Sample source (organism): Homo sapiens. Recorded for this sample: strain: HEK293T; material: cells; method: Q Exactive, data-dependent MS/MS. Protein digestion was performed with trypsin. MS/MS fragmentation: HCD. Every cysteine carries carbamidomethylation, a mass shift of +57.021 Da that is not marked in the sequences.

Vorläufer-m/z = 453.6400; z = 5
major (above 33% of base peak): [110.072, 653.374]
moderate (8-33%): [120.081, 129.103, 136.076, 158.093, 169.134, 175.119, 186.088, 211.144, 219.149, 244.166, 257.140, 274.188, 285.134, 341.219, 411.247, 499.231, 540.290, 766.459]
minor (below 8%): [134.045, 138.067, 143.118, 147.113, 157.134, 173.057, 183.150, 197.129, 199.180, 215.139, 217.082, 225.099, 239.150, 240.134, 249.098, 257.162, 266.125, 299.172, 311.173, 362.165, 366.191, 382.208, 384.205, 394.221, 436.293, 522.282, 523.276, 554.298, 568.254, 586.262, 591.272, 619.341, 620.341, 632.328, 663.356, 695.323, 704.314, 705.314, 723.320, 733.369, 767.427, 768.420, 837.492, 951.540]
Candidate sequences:
  HFVDSHHQ(+0.98)KPVNAIIEHVR | 90%
PTMs: deamidation on Q8 | Chemical formula: C101H154N32O28 | Precursor error: +1.1 ppm | Matched intensity: 69% | Backbone bonds with an ion: 13 of 18 | Neutral mass: 2263.164 Da | Order taken from the database: H1-F2, H7-V11
Marked peaks:
175.12 y(1)
274.19 y(2)
411.25 y(3)
540.29 y(4)
653.37 y(5)
766.46 y(6)
837.49 y(7)
951.54 y(8)
285.13 b(2)
384.21 b(3)
499.23 b(4)
586.26 b(5)
723.32 b(6)
362.17 b(6)²⁺
158.09 y(1)-NH3
257.16 y(2)-NH3
394.22 y(3)-NH3
522.28 y(4)-H2O
366.19 b(3)-H2O
568.25 b(5)-H2O
705.31 b(6)-H2O
257.14 a(2)
695.32 a(6)
169.13 PV-CO internal
186.09 NA internal
197.13 PV internal
225.10 SH internal
299.17 NAI internal
311.17 PVN internal
382.21 PVNA internal
110.07 immonium H
120.08 immonium F